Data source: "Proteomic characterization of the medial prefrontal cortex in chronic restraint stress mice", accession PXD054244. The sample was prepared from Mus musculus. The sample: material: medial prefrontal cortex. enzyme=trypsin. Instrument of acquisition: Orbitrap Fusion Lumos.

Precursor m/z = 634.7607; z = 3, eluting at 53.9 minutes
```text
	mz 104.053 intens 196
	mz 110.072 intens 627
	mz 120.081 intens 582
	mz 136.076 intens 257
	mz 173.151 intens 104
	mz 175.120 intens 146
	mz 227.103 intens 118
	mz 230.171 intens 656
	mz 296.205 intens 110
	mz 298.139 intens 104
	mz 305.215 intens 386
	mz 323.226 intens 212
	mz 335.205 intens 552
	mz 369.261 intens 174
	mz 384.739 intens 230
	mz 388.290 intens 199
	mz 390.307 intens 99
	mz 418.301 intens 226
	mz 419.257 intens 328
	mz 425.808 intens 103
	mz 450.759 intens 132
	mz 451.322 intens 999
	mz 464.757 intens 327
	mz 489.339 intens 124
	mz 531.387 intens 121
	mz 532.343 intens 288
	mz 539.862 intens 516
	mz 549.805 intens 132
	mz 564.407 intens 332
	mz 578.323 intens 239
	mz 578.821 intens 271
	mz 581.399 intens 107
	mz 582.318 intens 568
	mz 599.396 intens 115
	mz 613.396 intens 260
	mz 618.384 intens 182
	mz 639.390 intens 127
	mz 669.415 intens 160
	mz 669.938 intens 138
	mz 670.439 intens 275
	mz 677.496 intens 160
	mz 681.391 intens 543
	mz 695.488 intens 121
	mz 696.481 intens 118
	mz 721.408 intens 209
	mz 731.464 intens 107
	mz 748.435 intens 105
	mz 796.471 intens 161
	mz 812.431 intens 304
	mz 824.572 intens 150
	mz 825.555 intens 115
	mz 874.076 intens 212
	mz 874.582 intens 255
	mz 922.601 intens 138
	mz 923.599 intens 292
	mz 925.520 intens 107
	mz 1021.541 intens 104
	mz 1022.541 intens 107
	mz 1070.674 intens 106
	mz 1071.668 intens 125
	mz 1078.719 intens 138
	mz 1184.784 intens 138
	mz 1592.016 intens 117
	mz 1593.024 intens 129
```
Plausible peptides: {"(tmtpro)-K(tmtpro)LLDFLIK(tmtpro)": 0.50, "(tmtpro)-K(tmtpro)LLDFILK(tmtpro)": 0.50}
These differ only by I and L, which have the same mass.
Neutral mass: 1901.260 Da
Peak annotations under the best match: 451.322: y1, 120.081: F immonium, 539.862: b4^2, 305.215: whole tag, 564.407: y2, 613.396: b5^2, 369.261: b1^2, 677.496: y3, 824.572: y4, 1078.719: b4, 669.938: b6^2, 425.808: b2^2